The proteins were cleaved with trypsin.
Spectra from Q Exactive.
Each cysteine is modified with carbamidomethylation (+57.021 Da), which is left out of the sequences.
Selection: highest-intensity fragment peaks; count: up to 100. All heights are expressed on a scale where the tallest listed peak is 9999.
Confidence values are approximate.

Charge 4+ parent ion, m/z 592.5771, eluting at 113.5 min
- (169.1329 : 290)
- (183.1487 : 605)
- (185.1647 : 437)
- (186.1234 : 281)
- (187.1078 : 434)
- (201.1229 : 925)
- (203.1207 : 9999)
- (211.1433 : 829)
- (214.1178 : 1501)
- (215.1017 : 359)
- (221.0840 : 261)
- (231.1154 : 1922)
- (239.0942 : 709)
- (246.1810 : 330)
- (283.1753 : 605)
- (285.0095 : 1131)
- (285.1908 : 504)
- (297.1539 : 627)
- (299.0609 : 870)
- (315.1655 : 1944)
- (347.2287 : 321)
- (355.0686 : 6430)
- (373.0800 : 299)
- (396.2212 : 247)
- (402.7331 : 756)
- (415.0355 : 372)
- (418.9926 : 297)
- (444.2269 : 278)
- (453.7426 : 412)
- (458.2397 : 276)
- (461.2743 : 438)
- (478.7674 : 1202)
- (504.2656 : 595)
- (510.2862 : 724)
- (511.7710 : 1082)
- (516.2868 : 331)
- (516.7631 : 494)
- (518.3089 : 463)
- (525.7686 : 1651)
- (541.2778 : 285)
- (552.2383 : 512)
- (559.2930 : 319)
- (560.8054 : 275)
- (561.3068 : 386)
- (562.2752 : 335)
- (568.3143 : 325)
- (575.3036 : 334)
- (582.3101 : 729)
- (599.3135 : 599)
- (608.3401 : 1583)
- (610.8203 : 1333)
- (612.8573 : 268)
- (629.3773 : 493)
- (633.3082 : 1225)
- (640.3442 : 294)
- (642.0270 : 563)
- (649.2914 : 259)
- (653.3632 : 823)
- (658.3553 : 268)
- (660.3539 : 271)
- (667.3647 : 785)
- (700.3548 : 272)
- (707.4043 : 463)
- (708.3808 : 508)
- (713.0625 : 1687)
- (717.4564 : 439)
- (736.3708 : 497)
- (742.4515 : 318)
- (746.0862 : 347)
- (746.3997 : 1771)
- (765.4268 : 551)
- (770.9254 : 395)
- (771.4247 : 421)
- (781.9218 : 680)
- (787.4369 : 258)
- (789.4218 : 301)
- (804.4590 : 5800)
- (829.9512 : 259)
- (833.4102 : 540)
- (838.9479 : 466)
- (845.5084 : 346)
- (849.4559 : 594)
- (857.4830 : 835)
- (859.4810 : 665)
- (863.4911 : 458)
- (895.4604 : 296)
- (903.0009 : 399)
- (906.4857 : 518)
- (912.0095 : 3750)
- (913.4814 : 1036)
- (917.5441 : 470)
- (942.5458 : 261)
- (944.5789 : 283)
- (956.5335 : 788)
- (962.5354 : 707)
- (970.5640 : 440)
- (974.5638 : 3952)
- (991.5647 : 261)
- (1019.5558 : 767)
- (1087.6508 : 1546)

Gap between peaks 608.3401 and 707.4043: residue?
The distance between the peaks is 99.0642, which fits the residue mass of valine (V), 99.0684.

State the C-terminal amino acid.
Lysine, i.e. K.

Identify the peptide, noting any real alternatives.
MVGGVTPGKGGTTHLGLPVFNTVK
Probability: 99%
Other contenders: none

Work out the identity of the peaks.
internal-LP-CO	183.1487
internal-GK	186.1234
internal-VT	201.1229
a2	203.1207
internal-LP	211.1433
internal-VGG	214.1178
b2	231.1154
y2	246.1810
internal-PGK	283.1753
internal-NTV-H2O	297.1539
internal-NTV	315.1655
y3	347.2287
y7 2+	402.7331
b5	444.2269
internal-PVFN	458.2397
y4	461.2743
y5	608.3401
y11 2+	612.8573
y19 3+	642.0270
internal-PVFNTV	658.3553
y6	707.4043
y22 3+	713.0625
y23 3+	746.0862
y15 2+	770.9254
y15 2+ isotope	771.4247
y7-NH3	787.4369
y7	804.4590
y17 2+	863.4911
y18-H2O 2+	903.0009
y18 2+	912.0095
y8	917.5441
y19 2+	962.5354
y9	974.5638
y10	1087.6508

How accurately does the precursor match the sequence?
Taking 592.5768 as the calculated m/z, the error equals +0.5 ppm.

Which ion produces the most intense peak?
m/z 203.1207 is labelled a2, which refers to the first 2 residues (MV), charge 1+, minus CO.